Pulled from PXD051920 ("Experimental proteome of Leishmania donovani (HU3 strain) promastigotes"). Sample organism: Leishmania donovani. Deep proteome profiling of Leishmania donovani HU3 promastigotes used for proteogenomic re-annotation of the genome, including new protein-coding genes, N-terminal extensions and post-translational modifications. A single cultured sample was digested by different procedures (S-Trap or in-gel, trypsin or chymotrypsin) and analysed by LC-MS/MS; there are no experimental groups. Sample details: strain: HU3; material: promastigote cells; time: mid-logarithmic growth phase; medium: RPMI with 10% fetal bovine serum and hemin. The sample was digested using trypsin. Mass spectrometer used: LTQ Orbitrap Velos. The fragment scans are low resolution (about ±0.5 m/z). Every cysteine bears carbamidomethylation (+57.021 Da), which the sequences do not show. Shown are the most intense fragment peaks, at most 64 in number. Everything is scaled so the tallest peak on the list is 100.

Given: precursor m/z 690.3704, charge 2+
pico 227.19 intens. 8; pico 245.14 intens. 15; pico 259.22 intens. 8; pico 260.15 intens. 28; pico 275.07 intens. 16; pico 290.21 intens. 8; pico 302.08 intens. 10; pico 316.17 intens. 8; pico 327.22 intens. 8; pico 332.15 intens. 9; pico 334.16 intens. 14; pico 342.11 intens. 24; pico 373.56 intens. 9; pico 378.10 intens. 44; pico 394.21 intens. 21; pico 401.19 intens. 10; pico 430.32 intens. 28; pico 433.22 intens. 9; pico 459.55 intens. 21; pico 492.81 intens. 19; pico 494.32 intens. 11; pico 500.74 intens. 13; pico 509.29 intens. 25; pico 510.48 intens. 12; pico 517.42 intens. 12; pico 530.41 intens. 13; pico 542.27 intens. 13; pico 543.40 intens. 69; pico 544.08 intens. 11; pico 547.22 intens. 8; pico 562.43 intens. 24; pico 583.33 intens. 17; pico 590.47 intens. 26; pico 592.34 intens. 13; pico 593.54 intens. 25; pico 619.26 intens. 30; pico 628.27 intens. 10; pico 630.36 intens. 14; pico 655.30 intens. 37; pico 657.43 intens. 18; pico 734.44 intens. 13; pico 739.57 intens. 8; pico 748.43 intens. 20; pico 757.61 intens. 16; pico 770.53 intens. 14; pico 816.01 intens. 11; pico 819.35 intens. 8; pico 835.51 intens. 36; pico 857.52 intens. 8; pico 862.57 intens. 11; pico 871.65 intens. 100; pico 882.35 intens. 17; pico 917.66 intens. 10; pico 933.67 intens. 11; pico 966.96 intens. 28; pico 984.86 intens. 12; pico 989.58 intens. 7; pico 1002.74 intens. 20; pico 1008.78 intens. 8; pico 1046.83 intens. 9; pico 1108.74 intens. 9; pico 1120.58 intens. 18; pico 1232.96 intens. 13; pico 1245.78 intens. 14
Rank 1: DDFMTQVIGILK
Posterior probability: 99%
Competing matches: none close
Mods: none
Formula: C62H102N14O19S
Monoisotopic mass: 1378.7166 Da
Bonds covered: 6 of 11
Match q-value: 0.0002
Order taken from the database: D1-F3, Q6-V7, G9-I10, L11-K12
Assigned peaks: 871.65 = y8 | 543.40 = y5 | 378.10 = b3 | 260.15 = y2 | 430.32 = y4 | 509.29 = b4 | 1002.74 = y9 | 1120.58 = b10 | 770.53 = y7 | 592.34 = b5-H2O | 819.35 = b7-H2O | 989.58 = b9-H2O